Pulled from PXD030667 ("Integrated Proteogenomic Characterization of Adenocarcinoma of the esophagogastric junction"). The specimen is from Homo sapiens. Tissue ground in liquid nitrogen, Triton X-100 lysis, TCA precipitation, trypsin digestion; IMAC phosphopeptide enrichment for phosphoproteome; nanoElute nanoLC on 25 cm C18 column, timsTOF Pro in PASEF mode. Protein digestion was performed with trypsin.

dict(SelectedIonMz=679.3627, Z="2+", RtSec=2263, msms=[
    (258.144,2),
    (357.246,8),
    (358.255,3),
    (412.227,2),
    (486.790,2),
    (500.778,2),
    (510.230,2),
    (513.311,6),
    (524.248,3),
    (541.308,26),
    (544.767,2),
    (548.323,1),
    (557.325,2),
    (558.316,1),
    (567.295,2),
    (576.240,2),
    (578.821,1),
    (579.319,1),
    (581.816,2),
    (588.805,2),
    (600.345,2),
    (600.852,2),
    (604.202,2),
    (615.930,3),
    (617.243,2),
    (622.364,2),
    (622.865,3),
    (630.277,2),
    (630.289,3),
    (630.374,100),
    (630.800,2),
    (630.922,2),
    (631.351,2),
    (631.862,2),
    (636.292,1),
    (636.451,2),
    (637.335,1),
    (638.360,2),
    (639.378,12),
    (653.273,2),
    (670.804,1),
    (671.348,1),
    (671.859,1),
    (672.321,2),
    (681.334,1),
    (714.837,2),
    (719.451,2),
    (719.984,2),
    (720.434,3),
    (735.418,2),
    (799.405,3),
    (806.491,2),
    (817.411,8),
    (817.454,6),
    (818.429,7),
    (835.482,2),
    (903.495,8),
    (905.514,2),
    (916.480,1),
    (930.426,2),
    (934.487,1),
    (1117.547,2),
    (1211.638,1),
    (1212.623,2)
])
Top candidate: REAALPPVS(ph)PLK
Posterior probability: 99%
Precursor mass error: -4.3 ppm; Matched intensity: 63%; Bond coverage: 6 of 11; Protein: Eukaryotic translation initiation factor 4 gamma 1 (EIF4G1, Q04637); Protein positions: 1223-1234; Organism: Homo sapiens; Observed mass: 1356.711 Da; Order not shown by the fragments: R1-L5, P10-L11
What each peak is:
630.37: prec-H3PO4 2+
541.31: b_5
817.41: y_7
903.50: b_9-H3PO4
357.25: y_3
513.31: a_5
817.45: b_8-NH3
524.25: y_4
799.41: y_7-H2O
719.45: y_7-H3PO4
500.78: b_10-H3PO4 2+
638.36: b_6
735.42: b_7
557.33: b_11-H3PO4 2+
1211.64: b_11